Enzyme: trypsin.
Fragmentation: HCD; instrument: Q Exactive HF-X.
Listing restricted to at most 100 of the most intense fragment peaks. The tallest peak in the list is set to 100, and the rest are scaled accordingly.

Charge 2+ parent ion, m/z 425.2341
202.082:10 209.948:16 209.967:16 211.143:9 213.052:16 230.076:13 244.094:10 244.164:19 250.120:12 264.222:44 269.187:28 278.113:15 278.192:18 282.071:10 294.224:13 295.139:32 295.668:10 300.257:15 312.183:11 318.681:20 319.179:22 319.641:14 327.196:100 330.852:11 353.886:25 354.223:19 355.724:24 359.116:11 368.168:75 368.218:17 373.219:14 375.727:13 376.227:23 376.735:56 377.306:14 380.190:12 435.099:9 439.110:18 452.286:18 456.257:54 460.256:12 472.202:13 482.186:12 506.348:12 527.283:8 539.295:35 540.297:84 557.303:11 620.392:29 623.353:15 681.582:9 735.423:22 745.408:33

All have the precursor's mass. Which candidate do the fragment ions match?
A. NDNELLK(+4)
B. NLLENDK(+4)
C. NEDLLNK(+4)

Chosen: A (NDNELLK(+4)). For the b and y ions, the match counts are 7 for A, 2 for B and 5 for C.

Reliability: confident
Labelled peaks: 264.222: y2, 620.392: y5, 735.423: y6, 368.218: y6^2, 213.052: b2-NH3, 377.306: y3, 230.076: b2, 506.348: y4, 202.082: a2